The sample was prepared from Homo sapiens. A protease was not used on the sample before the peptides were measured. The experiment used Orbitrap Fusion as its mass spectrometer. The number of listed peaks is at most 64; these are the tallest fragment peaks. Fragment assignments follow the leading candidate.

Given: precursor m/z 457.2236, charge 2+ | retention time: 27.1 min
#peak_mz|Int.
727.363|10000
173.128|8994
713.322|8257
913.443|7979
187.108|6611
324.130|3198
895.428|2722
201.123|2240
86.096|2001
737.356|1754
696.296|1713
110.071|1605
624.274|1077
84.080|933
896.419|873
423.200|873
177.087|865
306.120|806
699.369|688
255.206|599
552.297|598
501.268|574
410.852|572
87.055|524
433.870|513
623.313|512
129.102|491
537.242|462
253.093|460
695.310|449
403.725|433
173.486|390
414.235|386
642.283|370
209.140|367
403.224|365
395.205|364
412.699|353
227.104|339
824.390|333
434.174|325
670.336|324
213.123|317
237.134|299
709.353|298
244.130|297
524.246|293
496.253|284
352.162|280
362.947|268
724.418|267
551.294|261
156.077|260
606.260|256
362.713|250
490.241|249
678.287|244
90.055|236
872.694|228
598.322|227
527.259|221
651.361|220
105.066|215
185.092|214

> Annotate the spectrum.
y1: 90.055
y2: 177.087
y5: 527.259
y6: 642.283
y7: 713.322
b2: 201.123
b5: 524.246
b6: 623.313
b7: 737.356
b8: 824.390
b8++: 412.699
y6-H2O: 624.274
y7-H2O: 695.310
y7-NH3: 696.296
a2: 173.128
a5: 496.253
int(ADH): 324.130
int(DHV): 352.162
int(ADHV): 423.200
immonium L/I: 86.096
immonium N: 87.055
immonium H: 110.071

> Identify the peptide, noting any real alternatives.
SIADHVNSA
Estimated confidence: 99%
Also possible: -

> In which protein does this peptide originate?
Syntaxin-17 (STX17, P56962), residues 202 to 210.

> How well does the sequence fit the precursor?
m/z (calc) = 457.2223; error = +2.8 ppm.